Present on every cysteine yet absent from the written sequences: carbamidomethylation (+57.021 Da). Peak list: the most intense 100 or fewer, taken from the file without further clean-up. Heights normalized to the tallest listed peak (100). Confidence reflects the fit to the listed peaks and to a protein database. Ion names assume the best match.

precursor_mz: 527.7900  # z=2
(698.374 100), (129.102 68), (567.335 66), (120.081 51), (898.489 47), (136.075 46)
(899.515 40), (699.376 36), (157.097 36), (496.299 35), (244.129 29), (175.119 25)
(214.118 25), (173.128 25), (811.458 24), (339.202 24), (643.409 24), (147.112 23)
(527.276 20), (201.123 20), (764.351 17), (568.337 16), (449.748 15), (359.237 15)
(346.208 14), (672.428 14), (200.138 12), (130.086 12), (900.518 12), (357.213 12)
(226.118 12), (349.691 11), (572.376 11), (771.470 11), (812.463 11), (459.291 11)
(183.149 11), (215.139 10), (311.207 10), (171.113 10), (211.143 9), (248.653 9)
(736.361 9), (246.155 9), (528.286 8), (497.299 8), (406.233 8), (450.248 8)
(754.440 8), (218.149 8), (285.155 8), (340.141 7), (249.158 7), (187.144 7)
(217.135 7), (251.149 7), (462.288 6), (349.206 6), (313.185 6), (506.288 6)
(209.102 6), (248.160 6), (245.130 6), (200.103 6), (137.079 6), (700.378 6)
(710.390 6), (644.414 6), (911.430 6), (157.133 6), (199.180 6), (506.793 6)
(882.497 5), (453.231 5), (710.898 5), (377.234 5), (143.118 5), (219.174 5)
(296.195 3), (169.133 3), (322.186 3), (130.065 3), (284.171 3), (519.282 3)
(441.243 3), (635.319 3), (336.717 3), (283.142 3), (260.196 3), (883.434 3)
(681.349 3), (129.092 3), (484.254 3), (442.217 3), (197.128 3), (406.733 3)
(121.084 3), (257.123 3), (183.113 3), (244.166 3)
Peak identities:
y(6)	698.374
a(1)	129.102
y(5)	567.335
y(8)	898.489
y(6) M+1	699.376
b(1)	157.097
y(4)	496.299
b(2)	244.129
y(1)	175.119
internal SI-CO	173.128
y(7)	811.458
b(3)-H2O	339.202
internal SI	201.123
y(5) M+1	568.337
y(8)++	449.748
y(3)	359.237
b(3)	357.213
b(2)-H2O	226.118
y(6)++	349.691
y(7) M+1	812.463
y(4)++	248.653
y(2)	246.155
y(4) M+1	497.299
y(7)++	406.233
y(8)++ M+1	450.248
internal MAH	340.141
internal IM-CO	217.135
internal HL	251.149
internal AH	209.102
internal IM	245.130
y(6) M+2	700.378
internal AHL	322.186
y(5)++	284.171
p-NH3++	519.282
y(6)-NH3	681.349
y(7)++ M+1	406.733
internal SI-H2O	183.113
Peptide call: (carb)-LSIMAHLAR
Estimated confidence: 0.90
Other contenders: none found
Monoisotopic mass: 1053.5753 Da | Precursor error: -9.4 ppm | Protein match: DNA-directed RNA polymerase III subunit RPC1 (POLR3A, O14802) | Location: 471-479 | Protein's organism: Homo sapiens | Residues the ladder does not order: none

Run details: Sample source (organism): Homo sapiens. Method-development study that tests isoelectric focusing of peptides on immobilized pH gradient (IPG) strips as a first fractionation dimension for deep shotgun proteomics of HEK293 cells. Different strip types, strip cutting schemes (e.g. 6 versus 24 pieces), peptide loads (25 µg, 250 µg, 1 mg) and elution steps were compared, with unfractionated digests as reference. Conditions of this sample: run type: fraction series; strain: HEK293; material: cells; dose: 1 mg peptide; fraction: 06. Protease used: trypsin. MS/MS fragmentation: HCD.